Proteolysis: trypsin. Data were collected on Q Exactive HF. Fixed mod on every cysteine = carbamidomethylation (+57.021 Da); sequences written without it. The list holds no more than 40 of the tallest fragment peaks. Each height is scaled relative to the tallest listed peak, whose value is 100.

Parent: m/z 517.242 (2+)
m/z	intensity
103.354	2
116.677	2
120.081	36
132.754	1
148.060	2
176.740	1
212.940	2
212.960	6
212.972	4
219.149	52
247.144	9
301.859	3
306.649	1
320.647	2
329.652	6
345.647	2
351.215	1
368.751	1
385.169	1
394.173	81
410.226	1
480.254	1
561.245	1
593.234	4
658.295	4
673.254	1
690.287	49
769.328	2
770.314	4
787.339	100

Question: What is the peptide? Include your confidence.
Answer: FVPPRECE (secure)

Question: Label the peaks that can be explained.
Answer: y6 (787.339) | y6++ (394.173) | a2 (219.149) | y5 (690.287) | imm(F) (120.081) | b2 (247.144) | y6-NH3 (770.314) | y4 (593.234) | y6-H2O (769.328) | y5++ (345.647) | y1 (148.060) | y6-H2O++ (385.169) | int. PPR (351.215) | y5-NH3 (673.254) | int. PPRE (480.254)

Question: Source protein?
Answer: Mammalian ependymin-related protein 1 (EPDR1, A0A2B4S3F7), residues 186 to 193.